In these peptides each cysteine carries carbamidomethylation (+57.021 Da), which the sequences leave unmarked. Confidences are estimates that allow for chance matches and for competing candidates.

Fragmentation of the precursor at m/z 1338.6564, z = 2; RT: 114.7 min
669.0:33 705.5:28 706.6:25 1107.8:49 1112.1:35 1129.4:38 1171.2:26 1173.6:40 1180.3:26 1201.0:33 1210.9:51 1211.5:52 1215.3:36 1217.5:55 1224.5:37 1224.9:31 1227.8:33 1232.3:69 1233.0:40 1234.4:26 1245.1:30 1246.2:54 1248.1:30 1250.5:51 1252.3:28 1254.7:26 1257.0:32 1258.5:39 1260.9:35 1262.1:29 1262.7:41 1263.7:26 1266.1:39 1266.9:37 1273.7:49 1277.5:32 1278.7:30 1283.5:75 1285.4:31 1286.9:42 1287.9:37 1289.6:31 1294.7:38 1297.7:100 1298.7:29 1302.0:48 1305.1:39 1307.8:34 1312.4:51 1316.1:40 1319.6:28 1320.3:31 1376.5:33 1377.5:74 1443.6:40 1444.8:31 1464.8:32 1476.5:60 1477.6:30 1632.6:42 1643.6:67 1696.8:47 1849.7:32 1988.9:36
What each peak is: 669.0 [y5] | 1129.4 [y9] | 1377.5 [y11 +TF] | 1476.5 [y12 +V] | 1632.6 [y14 +GV] | 1477.6 [y12 M+1]
Leading candidate: IMTMVDPNAAGVVTFQ[+0.9840]AFIDFMTR, 20% or PNLALPEETFVSGPQYQHTKCMK with an M+1 precursor, 20% or something else, 60%
More than one peptide fits the precursor and some of the fragments.
Observed mass: 2675.298 Da

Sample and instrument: The digesting enzyme was trypsin. Fragmentation = CID. Fragment masses are of low resolution, good to about 0.5 m/z.